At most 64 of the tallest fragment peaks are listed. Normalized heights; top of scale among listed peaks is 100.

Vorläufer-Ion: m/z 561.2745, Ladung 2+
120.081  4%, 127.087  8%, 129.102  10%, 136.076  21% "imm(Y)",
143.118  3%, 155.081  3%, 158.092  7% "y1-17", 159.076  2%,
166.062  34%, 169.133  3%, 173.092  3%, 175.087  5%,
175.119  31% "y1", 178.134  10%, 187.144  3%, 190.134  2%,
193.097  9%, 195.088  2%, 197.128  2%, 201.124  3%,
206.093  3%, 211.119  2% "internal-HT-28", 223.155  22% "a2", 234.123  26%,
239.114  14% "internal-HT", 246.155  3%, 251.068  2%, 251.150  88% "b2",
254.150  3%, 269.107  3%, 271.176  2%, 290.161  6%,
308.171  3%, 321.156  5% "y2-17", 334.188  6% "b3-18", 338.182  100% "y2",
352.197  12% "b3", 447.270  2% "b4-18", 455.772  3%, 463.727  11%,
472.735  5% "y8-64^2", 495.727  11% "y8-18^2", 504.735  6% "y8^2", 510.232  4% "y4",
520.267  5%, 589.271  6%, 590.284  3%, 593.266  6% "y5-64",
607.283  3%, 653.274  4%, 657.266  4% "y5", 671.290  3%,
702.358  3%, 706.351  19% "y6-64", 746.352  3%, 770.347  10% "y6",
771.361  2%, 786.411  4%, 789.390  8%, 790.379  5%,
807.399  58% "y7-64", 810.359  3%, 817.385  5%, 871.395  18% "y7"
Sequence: LHTLM[+15.9949]GDYR - 99%
Chemical formula: C48H76N14O15S
Precursor error: +0.8 ppm
Share of listed intensity explained: 66%
Cleavages seen: 7 of 8
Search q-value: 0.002
Protein: Eukaryotic translation initiation factor 3 subunit L (PTSG_10220, F2UQN3)
Protein positions: 240-248
Organism: Salpingoeca rosetta
Measured neutral mass: 1120.534 Da
Stretches of unproven order: G6-D7

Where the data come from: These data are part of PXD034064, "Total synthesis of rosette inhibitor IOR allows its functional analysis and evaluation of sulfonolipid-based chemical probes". For digestion, trypsin was used.